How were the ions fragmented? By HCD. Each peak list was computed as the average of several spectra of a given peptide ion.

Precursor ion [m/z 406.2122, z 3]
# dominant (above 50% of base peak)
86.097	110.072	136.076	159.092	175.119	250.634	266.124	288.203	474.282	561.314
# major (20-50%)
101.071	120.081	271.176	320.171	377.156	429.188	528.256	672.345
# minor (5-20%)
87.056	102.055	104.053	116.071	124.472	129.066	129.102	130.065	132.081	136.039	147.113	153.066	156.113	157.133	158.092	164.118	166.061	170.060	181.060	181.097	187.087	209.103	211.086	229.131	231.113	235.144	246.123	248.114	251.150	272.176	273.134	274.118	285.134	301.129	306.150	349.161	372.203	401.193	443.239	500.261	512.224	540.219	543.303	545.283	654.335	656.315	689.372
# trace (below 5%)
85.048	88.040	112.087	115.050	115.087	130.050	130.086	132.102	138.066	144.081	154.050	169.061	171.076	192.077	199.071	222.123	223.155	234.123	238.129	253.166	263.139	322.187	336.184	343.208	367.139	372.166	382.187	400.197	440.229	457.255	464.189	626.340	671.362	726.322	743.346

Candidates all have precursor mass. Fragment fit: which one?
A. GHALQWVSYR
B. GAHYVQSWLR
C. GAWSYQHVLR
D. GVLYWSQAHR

(B)

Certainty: 99%
Fragment assignments: 86.097 -> immonium L/I | 101.071 -> a2 | 110.072 -> immonium H | 112.087 -> immonium R-NH3 | 129.066 -> b2 | 136.076 -> immonium Y | 158.092 -> y1-NH3 | 159.092 -> immonium W | 175.119 -> y1 | 209.103 -> internal-AH | 229.131 -> y3-NH3^2+ | 235.144 -> internal-YV-CO | 238.129 -> a3 | 246.123 -> internal-SW-CO | 248.114 -> b3-H2O | 263.139 -> internal-YV | 266.124 -> b3 | 271.176 -> y2-NH3 | 272.176 -> y2-NH3 isotope | 273.134 -> internal-HY-CO | 274.118 -> internal-SW | 288.203 -> y2 | 301.129 -> internal-HY | 336.184 -> y5-H2O^2+ | 372.166 -> internal-AHY | 400.197 -> internal-HYV | 401.193 -> a4 | 429.188 -> b4 | 457.255 -> y3-NH3 | 474.282 -> y3 | 500.261 -> a5 | 528.256 -> b5 | 543.303 -> y4-H2O | 561.314 -> y4 | 656.315 -> b6 | 671.362 -> y5-H2O | 672.345 -> y5-NH3 | 689.372 -> y5 | 726.322 -> b7-NH3 | 743.346 -> b7